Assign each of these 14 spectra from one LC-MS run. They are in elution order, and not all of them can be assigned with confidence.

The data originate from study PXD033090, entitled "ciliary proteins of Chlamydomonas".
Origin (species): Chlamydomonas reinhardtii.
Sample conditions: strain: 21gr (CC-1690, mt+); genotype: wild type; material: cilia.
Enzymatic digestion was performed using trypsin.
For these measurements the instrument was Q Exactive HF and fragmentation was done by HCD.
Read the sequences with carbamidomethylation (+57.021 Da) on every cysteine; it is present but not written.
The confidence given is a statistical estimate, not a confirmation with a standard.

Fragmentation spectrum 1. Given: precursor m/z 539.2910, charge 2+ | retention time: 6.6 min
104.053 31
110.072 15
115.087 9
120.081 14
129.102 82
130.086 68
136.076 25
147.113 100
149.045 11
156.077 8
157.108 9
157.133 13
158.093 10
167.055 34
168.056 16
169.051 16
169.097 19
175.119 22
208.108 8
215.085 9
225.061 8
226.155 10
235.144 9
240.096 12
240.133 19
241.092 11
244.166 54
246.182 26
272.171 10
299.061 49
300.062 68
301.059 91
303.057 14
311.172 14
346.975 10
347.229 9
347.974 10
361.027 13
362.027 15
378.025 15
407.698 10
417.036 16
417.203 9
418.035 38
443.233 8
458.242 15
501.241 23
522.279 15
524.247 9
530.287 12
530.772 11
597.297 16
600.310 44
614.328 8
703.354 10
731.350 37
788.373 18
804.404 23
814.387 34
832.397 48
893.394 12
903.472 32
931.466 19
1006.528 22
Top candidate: RQSEVMTVK
Probability correct: 99%
Precursor error: +2.4 ppm
Matched intensity: 42%
Neutral mass: 1076.567 Da
Labelled peaks:
- immonium M, 104.053
- y1-18, 129.102
- y1-17, 130.086
- y1, 147.113
- y2, 246.182
- y3, 347.229
- b7-18^2, 407.698
- b4, 501.241
- prec-18^2, 530.287
- prec-17^2, 530.772
- b5, 600.310
- a6, 703.354
- b6, 731.350
- a7, 804.404
- b7-18, 814.387
- b7, 832.397
- a8, 903.472
- b8, 931.466

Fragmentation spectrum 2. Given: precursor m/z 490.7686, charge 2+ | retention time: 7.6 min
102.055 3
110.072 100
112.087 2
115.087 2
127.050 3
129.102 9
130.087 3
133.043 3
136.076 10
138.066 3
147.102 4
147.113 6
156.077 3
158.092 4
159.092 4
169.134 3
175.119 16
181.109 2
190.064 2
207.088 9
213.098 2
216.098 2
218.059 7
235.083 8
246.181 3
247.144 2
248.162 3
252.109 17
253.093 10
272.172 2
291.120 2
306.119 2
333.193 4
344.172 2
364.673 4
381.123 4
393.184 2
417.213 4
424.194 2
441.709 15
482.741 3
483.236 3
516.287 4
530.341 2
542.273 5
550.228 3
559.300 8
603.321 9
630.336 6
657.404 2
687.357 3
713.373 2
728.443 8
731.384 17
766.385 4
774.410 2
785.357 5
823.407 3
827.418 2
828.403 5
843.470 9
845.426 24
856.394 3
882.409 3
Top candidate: HDAQLAAVR
Probability correct: 99%
Precursor error: +2.8 ppm
Matched intensity: 38%
From protein: Uncharacterized protein (CHLRE_02g103700v5, A0A2K3E2H5)
Residues: 164-172
Taxon: Chlamydomonas reinhardtii
Neutral mass: 979.523 Da
Labelled peaks:
- immonium H, 110.072
- immonium R-17, 112.087
- y1-17, 158.092
- y1, 175.119
- b2-18, 235.083
- b2, 253.093
- b3-18, 306.119
- y6, 657.404
- y7, 728.443
- y8, 843.470

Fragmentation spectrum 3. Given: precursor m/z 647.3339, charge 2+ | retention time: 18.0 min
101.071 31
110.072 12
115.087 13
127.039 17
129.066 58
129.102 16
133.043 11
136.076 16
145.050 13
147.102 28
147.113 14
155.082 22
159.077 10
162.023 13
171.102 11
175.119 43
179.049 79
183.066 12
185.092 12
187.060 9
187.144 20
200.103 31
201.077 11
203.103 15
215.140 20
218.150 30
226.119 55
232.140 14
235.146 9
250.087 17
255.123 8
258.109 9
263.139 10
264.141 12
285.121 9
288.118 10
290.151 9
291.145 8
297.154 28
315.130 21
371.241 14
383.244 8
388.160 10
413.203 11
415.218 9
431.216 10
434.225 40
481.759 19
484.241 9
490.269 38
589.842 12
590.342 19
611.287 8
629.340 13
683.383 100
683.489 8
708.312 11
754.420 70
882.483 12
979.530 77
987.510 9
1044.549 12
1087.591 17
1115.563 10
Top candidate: GAADPQAPNTPVR
Probability correct: 99%
Precursor error: +4.6 ppm
Matched intensity: 41%
From protein: Uncharacterized protein (CHLRE_05g239500v5, A0A2K3DT34)
Residues: 2-14
Taxon: Chlamydomonas reinhardtii
Neutral mass: 1292.653 Da
Labelled peaks:
- a2, 101.071
- b2, 129.066
- y1, 175.119
- b3, 200.103
- internal AAD, 258.109
- internal PQA, 297.154
- b4, 315.130
- y3, 371.241
- y9-17^2, 481.759
- y9^2, 490.269
- y6, 683.383
- y7, 754.420
- y8, 882.483
- y9, 979.530

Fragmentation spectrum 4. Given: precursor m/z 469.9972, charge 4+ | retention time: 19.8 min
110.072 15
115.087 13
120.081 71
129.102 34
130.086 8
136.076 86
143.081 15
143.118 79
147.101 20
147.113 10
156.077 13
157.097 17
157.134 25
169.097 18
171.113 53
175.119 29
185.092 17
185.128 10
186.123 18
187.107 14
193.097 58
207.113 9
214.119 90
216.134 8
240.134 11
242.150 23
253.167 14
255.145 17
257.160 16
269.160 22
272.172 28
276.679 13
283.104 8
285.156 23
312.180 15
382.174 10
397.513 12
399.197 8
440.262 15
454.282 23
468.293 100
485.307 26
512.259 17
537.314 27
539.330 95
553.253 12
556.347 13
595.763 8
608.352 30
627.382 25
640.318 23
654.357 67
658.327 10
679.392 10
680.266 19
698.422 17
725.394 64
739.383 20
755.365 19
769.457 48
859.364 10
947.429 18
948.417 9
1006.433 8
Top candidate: LRPSPGASGTDVVQAEHR
Probability correct: 90%
Precursor error: +2.4 ppm
Matched intensity: 12%
From protein: Kinesin motor domain-containing protein (CHLRE_12g546100v5, A0A2K3D6I6)
Residues: 15-32
Taxon: Chlamydomonas reinhardtii
Neutral mass: 1875.960 Da
Labelled peaks:
- immonium H, 110.072
- y1, 175.119
- b2-17, 253.167
- y2, 312.180
- b4, 454.282
- y4, 512.259
- b6, 608.352
- y5, 640.318
- b7, 679.392
- y6, 739.383

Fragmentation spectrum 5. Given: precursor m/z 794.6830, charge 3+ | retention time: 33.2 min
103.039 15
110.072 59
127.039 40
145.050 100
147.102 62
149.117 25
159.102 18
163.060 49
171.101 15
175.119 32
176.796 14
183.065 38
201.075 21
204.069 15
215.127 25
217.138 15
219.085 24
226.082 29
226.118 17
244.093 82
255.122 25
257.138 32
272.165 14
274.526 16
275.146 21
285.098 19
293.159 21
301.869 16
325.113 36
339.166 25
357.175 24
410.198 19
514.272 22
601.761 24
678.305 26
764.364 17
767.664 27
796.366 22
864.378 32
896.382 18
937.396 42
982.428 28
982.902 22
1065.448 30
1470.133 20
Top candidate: ENIAYHM[Oxidation]AYAHQCVSEASER
Probability correct: 90%
Precursor error: +4.5 ppm
Matched intensity: 32%
Neutral mass: 2381.027 Da
Labelled peaks:
- immonium H, 110.072
- y1, 175.119
- b2-18, 226.082
- b2, 244.093
- b3-18, 339.166
- b3, 357.175
- b4-18, 410.198
- y10^2, 601.761
- y6, 678.305
- b15^2, 896.382
- y8, 937.396
- y9, 1065.448

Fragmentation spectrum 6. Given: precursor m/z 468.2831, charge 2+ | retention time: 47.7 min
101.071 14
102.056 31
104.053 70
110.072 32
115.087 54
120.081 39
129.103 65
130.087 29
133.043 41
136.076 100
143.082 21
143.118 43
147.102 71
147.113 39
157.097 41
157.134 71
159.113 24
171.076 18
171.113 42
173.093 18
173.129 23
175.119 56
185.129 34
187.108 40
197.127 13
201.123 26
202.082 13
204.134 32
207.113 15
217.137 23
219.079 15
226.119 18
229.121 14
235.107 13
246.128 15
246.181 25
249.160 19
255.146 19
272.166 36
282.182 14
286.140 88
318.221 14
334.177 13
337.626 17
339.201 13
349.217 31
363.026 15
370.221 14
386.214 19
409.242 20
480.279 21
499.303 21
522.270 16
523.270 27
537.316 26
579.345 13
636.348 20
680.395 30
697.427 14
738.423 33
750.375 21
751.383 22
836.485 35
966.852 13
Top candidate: VGVTVAYVK
Probability correct: 99%
Precursor error: +3.1 ppm
Matched intensity: 24%
From protein: Uncharacterized protein (CHLRE_12g535650v5, A8IVK8)
Residues: 49-57
Taxon: Chlamydomonas reinhardtii
Neutral mass: 934.552 Da
Labelled peaks:
- a2, 129.103
- y1-17, 130.087
- immonium Y, 136.076
- y1, 147.113
- b2, 157.097
- y2, 246.181
- internal VAY, 334.177
- b4-18, 339.201
- y3, 409.242
- y4, 480.279
- y5, 579.345
- y6, 680.395
- y8, 836.485

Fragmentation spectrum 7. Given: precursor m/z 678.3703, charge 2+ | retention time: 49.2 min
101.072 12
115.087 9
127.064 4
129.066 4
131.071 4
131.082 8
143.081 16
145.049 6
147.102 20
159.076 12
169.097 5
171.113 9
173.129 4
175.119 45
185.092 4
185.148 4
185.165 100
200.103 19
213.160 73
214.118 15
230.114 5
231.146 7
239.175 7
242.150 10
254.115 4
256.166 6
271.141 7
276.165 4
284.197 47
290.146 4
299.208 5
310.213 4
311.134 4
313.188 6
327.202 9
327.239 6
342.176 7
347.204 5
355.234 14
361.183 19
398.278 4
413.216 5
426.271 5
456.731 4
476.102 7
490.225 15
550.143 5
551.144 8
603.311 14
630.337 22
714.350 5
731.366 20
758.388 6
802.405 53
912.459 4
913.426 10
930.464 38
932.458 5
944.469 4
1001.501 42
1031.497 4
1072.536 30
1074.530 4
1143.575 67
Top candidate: LVAAAQAQLEADR
Probability correct: 99%
Precursor error: +4.1 ppm
Matched intensity: 76%
From protein: Uncharacterized protein (CHLRE_02g145850v5, A8J0X0)
Residues: 234-246
Taxon: Chlamydomonas reinhardtii
Neutral mass: 1354.726 Da
Labelled peaks:
- immonium Q, 101.072
- internal AA-28, 115.087
- internal AA, 143.081
- internal VA, 171.113
- y1, 175.119
- a2, 185.165
- internal AQ, 200.103
- b2, 213.160
- internal AAA, 214.118
- internal QL, 242.150
- internal AAQ, 271.141
- b3, 284.197
- y2, 290.146
- internal AQL, 313.188
- a4, 327.239
- internal AAAQ, 342.176
- b4, 355.234
- y3, 361.183
- a5, 398.278
- b5, 426.271
- y8-18^2, 456.731
- y4, 490.225
- y5, 603.311
- y6, 731.366
- y7, 802.405
- y8-18, 912.459
- y8, 930.464
- y9, 1001.501
- y10, 1072.536
- y11, 1143.575

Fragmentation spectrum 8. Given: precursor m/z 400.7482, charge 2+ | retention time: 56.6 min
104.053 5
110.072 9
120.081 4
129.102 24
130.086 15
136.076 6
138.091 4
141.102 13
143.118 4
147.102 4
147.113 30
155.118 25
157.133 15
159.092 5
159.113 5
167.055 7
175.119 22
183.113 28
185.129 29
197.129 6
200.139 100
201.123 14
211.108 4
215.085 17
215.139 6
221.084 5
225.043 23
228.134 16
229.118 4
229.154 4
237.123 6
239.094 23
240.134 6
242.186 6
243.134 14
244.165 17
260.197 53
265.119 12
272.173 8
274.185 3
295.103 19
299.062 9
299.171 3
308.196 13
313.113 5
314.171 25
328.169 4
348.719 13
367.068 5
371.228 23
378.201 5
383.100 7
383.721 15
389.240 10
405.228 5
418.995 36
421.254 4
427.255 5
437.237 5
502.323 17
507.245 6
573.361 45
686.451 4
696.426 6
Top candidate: NLALELK
Probability correct: 99%
Precursor error: +1.9 ppm
Matched intensity: 43%
From protein: Coiled-coil flagellar protein (MBO2, Q8S4W6)
Residues: 308-314
Taxon: Chlamydomonas reinhardtii
Neutral mass: 799.482 Da
Labelled peaks:
- y1-18, 129.102
- y1-17, 130.086
- y1, 147.113
- a2, 200.139
- b2-17, 211.108
- b2, 228.134
- y2-18, 242.186
- y2, 260.197
- b3, 299.171
- internal ALE, 314.171
- y3-18, 371.228
- y3, 389.240
- internal LALE, 427.255
- y4, 502.323
- y5, 573.361
- y6, 686.451

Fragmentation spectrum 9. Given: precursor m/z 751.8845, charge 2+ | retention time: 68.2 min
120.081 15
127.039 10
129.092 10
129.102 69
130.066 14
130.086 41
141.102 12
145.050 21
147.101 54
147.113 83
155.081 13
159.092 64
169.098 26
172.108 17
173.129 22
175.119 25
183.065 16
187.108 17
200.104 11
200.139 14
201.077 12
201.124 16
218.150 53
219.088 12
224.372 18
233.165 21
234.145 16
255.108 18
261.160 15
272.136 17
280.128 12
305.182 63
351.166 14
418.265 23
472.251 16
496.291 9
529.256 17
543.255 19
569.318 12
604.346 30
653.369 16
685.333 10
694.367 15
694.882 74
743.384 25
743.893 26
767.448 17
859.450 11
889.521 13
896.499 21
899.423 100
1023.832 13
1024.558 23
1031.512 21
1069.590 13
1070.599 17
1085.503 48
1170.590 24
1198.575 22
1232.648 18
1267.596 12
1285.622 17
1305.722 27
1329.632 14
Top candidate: DVTRPSGADWLSAK
Probability correct: 99%
Precursor error: +1.3 ppm
Matched intensity: 47%
From protein: AAA+ ATPase domain-containing protein (CHLRE_02g107050v5, A0A2K3E2P7)
Residues: 3447-3460
Taxon: Chlamydomonas reinhardtii
Neutral mass: 1501.754 Da
Labelled peaks:
- y1-18, 129.102
- y1-17, 130.086
- y1, 147.113
- immonium W, 159.092
- a2, 187.108
- y2-18, 200.139
- y2-17, 201.124
- y2, 218.150
- y3, 305.182
- y4, 418.265
- b4, 472.251
- b10^2, 543.255
- y5, 604.346
- y13^2, 694.367
- b9, 899.423
- y10, 1031.512
- b10, 1085.503
- y11-17, 1170.590
- b12, 1285.622

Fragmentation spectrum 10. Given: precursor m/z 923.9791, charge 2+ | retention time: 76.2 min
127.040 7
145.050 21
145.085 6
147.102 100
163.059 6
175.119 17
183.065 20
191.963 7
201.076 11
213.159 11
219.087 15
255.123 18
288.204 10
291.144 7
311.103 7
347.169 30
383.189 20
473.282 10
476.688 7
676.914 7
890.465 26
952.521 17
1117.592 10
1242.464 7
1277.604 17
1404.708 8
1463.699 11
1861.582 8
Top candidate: VLTAGQCNISSGSVGQLR
Probability correct: 90%
Precursor error: +3.8 ppm
Matched intensity: 19%
From protein: Uncharacterized protein (CHLRE_07g338200v5, A0A2K3DKC5)
Residues: 221-238
Taxon: Chlamydomonas reinhardtii
Neutral mass: 1845.944 Da
Labelled peaks:
- y1, 175.119
- b2, 213.159
- y2, 288.204
- y4, 473.282
- y9, 890.465
- y11, 1117.592

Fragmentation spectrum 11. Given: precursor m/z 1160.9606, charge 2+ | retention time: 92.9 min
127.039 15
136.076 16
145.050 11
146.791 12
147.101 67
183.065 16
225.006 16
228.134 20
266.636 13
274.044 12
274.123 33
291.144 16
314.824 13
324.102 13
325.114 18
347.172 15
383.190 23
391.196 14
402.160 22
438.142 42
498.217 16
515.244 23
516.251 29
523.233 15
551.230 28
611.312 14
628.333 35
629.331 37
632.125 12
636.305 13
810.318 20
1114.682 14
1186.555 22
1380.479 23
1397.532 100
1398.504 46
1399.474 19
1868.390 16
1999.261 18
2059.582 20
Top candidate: ICYNIEMPGCSDATNQCCK
Probability correct: 60%
Neutral mass: 2319.907 Da
Labelled peaks:
- immonium Y, 136.076
- b2, 274.123
- internal YNI, 391.196
- internal DATN, 402.160
- internal CYN, 438.142
- a4, 523.233
- b4, 551.230
- y6, 810.318
- y12-17, 1380.479
- y12, 1397.532

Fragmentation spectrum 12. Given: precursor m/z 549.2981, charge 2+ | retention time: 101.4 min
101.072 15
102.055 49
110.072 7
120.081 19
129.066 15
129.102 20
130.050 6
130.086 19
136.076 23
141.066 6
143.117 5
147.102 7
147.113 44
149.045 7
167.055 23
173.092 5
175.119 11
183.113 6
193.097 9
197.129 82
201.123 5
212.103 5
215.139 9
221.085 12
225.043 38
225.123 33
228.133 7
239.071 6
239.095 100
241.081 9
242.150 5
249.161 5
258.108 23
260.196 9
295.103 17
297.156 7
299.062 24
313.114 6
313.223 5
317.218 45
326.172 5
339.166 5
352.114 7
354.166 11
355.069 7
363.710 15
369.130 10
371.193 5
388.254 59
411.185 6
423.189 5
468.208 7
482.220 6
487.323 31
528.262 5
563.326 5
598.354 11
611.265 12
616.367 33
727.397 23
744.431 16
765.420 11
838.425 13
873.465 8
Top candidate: [Gln->pyro-Glu]-QLEQEVAGLK
Probability correct: 99%
Precursor error: +4.7 ppm
Matched intensity: 57%
Neutral mass: 1096.582 Da
Labelled peaks:
- immonium Q, 101.072
- immonium E, 102.055
- internal AG, 129.066
- y1-18, 129.102
- y1-17, 130.086
- y1, 147.113
- a2, 197.129
- b2, 225.123
- internal VAG, 228.133
- internal AGL, 242.150
- internal EQ, 258.108
- y2, 260.196
- y3, 317.218
- a3, 326.172
- b3, 354.166
- y7-18^2, 363.710
- internal LEQ, 371.193
- y4, 388.254
- b4, 482.220
- y5, 487.323
- y6-18, 598.354
- b5, 611.265
- y6, 616.367
- y7-17, 727.397
- y7, 744.431
- y8, 873.465

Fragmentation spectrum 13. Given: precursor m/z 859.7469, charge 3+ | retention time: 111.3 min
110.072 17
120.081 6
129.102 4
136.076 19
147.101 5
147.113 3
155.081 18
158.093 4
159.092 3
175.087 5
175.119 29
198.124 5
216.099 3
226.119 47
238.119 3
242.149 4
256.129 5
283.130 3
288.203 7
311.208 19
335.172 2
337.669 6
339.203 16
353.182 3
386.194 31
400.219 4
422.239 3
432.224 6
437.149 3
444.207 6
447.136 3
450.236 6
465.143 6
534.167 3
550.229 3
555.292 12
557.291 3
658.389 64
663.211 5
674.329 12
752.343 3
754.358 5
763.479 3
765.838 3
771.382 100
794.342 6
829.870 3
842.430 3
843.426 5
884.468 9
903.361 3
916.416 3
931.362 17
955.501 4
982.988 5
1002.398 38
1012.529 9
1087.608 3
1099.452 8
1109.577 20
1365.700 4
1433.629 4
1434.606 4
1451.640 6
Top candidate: CGTYSEIHAPPPGTPGALPPCELR
Probability correct: 90%
Precursor error: +1.4 ppm
Matched intensity: 58%
From protein: MORN repeat-containing protein 3 (CHLRE_07g328350v5, A0A2K3DJP7)
Residues: 208-231
Taxon: Chlamydomonas reinhardtii
Neutral mass: 2576.219 Da
Labelled peaks:
- immonium H, 110.072
- immonium Y, 136.076
- internal PG, 155.081
- y1-17, 158.093
- y1, 175.119
- internal PGA, 226.119
- internal PGT-18, 238.119
- internal GAL, 242.149
- internal PGT, 256.129
- y2, 288.203
- y5^2, 337.669
- internal PGAL, 339.203
- internal PPGT, 353.182
- y6^2, 386.194
- y3-17, 400.219
- internal PPPGT, 450.236
- y10^2, 555.292
- y5, 674.329
- y6-17, 754.358
- y6, 771.382
- y7, 884.468
- y8, 955.501
- y9, 1012.529
- y10, 1109.577

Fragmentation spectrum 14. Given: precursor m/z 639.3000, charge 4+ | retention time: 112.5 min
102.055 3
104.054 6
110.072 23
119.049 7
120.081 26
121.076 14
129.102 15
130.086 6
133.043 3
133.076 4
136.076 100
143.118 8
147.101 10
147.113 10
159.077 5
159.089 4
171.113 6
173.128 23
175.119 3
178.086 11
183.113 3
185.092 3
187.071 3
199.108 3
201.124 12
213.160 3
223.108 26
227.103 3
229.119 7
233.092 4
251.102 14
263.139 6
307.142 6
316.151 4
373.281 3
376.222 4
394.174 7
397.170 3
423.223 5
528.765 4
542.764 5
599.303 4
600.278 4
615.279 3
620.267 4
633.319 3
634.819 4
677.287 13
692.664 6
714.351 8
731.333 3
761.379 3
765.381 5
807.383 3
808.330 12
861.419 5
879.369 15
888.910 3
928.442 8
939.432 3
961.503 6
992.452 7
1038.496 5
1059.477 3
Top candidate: YSIDPTTYHFVTHLAMGPESCK
Probability correct: 99%
Precursor error: +1.6 ppm
Matched intensity: 70%
Neutral mass: 2553.171 Da
Labelled peaks:
- immonium E, 102.055
- immonium M, 104.054
- immonium H, 110.072
- immonium F, 120.081
- y1-18, 129.102
- y1-17, 130.086
- immonium C(cam), 133.043
- immonium Y, 136.076
- y1, 147.113
- internal PT-28, 171.113
- internal SI-28, 173.128
- internal SI-18, 183.113
- internal PT, 199.108
- internal SI, 201.124
- a2, 223.108
- internal PE, 227.103
- internal ID, 229.119
- b2-18, 233.092
- b2, 251.102
- y2, 307.142
- internal SID, 316.151
- y3, 394.174
- internal PTTYH, 600.278
- y5, 620.267
- y6, 677.287
- y18^3, 692.664
- y14^2, 807.383
- y7, 808.330
- y8, 879.369
- y15^2, 888.910
- y9, 992.452
- y18^2, 1038.496